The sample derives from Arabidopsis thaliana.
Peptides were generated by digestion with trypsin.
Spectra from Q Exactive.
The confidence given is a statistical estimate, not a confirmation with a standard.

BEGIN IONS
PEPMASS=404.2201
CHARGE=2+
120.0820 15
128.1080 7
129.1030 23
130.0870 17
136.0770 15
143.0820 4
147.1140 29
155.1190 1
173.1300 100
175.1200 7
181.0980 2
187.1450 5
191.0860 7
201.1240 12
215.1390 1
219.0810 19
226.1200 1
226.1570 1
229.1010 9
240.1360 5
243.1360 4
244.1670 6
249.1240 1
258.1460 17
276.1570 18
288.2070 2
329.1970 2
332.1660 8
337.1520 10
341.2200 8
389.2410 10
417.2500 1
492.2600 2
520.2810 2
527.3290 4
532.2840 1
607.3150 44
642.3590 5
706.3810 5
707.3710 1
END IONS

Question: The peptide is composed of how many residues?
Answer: 7 amino acid residues.

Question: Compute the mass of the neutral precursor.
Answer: Taking the proton mass 1.00728 off the m/z and then multiplying by 2 gives 806.426 Da.

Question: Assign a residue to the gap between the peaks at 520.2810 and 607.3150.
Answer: With a residue mass of 87.0320, serine (S) matches the gap of 87.0340.

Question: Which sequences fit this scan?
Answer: TVSMIEK - firm, 99%

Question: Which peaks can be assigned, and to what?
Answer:
129.10	y1-H2O+
130.09	y1-NH3+
147.11	y1+
173.13	a2+
191.09	int SM-CO
201.12	b2+
215.14	int IE-CO
219.08	int SM
243.14	int IE
258.15	y2-H2O+
276.16	y2+
332.17	int SMI
389.24	y3+
520.28	y4+
532.28	b5+
607.32	y5+
706.38	y6+

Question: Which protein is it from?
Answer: Pyruvate kinase (MAH20.13, Q9FNN1), residues 34 to 40.

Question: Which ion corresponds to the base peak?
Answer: What appears at m/z 173.1300 is a2+, namely the first 2 residues (TV), charge 1+, minus CO.

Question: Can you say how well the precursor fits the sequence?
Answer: Calculation gives m/z 404.2177, hence an error of +6.0 ppm.